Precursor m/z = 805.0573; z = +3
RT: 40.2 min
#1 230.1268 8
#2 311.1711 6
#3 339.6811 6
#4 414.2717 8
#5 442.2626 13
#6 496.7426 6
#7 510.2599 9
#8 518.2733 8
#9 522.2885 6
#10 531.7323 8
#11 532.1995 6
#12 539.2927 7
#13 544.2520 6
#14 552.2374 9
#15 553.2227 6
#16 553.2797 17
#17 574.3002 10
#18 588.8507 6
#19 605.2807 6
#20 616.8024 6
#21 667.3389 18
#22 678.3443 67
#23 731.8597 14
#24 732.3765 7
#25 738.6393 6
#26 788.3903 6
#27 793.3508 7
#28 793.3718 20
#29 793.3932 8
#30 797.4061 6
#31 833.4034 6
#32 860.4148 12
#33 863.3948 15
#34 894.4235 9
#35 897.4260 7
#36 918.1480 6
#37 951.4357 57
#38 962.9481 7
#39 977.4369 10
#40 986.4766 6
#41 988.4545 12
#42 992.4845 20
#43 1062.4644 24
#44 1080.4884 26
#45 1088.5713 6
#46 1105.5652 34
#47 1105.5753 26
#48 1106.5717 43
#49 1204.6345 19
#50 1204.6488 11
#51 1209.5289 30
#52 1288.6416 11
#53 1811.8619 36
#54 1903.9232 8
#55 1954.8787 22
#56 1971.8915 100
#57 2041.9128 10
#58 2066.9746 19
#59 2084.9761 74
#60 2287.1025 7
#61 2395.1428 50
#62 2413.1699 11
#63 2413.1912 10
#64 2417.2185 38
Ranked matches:
- AGSLLC[Carbamidomethyl]FDKLVEEGTDPAYAEK [confident]
PTMs: carbamidomethylation on C6
Mass error: -0.8 ppm
Backbone bonds with an ion: 13 of 21
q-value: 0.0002
Source protein: Ketol-acid reductoisomerase (NADP(+)) (ilvC, P58256)
Residues: 231-252
Protein's organism: Escherichia coli
Measured neutral mass: 2412.150 Da
Termini: one end was not made by the enzyme
Stretches of unproven order: A1-L4, F7-K9, P17-A18, A20-K22
Ion assignments:
510.2599  y4+
678.3443  y6+
339.6811  y6++
793.3718  y7+
894.4235  y8+
951.4357  y9+
1080.4884  y10+
1209.5289  y11+
1811.8619  y16+
1971.8915  y17+
2084.9761  y18+
442.2626  b5+
992.4845  b9+
496.7426  b9++
1105.5753  b10+
553.2797  b10++
1204.6345  b11+
667.3389  b12++
731.8597  b13++
1903.9232  b18+
2066.9746  b19+
1062.4644  y10-H2O+
531.7323  y10-H2O++
897.4260  y16-H2O++
1954.8787  y17-NH3+
977.4369  y17-H2O++
311.1711  b4-H2O+
414.2717  a5+

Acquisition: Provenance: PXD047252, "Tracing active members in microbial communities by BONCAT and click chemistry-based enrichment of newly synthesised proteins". Organisms in this study: Saccharomyces cerevisiae and Escherichia coli str. K-12 substr. W3110. Sample conditions: extract: newly synthesised protein eluate (amino acid-blocked streptavidin beads). Digest: trypsin. Instrument of acquisition: Bruker Daltonics timsTOF series.